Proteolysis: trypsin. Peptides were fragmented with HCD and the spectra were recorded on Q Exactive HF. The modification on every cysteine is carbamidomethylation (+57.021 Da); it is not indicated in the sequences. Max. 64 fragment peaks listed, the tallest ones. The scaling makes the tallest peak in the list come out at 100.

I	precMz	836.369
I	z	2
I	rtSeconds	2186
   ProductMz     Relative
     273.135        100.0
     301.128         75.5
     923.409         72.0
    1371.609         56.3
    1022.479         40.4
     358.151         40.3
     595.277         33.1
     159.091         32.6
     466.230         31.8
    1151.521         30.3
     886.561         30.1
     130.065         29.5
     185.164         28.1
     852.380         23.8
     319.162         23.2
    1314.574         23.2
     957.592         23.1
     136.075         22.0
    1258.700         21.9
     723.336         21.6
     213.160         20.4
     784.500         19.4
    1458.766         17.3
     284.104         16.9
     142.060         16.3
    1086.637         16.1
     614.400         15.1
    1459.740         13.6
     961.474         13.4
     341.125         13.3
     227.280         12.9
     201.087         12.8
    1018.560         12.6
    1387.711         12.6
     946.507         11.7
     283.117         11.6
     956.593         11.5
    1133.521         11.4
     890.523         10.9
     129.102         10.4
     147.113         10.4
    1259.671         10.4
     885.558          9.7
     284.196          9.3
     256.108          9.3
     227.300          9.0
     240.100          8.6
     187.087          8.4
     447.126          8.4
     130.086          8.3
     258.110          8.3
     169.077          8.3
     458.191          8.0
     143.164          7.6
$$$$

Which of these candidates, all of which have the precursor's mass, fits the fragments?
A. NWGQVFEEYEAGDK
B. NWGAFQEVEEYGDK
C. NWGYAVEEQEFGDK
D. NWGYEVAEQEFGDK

D: NWGYEVAEQEFGDK.

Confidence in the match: 0.99
Labelled peaks:
129.10,y1-H2O
130.09,y1-NH3
136.08,imm Y
147.11,y1
159.09,imm W
201.09,int(AE)
240.10,int(EQ-H2O)
258.11,int(EQ)
273.14,a2
283.12,b2-H2O
284.10,b2-NH3
301.13,b2
319.16,y3
341.13,b3-NH3
358.15,b3
458.19,int(AEQE)
466.23,y4
595.28,y5
723.34,y6
852.38,y7
923.41,y8
1022.48,y9
1133.52,y10-H2O
1151.52,y10
1314.57,y11
1371.61,y12